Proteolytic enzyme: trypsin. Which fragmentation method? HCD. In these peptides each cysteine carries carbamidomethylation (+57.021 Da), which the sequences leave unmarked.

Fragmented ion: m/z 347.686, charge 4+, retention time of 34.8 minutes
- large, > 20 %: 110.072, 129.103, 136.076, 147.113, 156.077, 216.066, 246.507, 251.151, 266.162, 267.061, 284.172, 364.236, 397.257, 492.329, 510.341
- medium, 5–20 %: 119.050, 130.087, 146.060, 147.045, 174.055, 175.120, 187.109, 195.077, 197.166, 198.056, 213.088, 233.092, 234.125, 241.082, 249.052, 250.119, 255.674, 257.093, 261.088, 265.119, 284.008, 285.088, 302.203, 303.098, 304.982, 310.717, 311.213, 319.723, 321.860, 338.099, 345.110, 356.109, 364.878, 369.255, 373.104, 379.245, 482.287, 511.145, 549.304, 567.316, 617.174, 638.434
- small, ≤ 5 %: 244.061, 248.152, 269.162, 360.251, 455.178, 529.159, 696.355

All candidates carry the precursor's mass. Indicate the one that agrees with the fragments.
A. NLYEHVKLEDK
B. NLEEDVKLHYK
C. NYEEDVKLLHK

NYEEDVKLLHK, candidate C. Matched b and y ions stand at 1 for A, 1 for B and 9 for C.

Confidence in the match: very high, 99%
Peak labels: 110.072 [immonium H] | 129.103 [y1-H2O] | 130.087 [y1-NH3] | 136.076 [immonium Y] | 147.113 [y1] | 246.507 [y6+++] | 250.119 [a2] | 255.674 [y4++] | 261.088 [b2-NH3] | 266.162 [y2-H2O] | 284.172 [y2] | 319.723 [y5++] | 364.236 [internal LLH] | 369.255 [y6++] | 379.245 [y3-H2O] | 397.257 [y3] | 482.287 [y8-H2O++] | 492.329 [y4-H2O] | 510.341 [y4] | 638.434 [y5]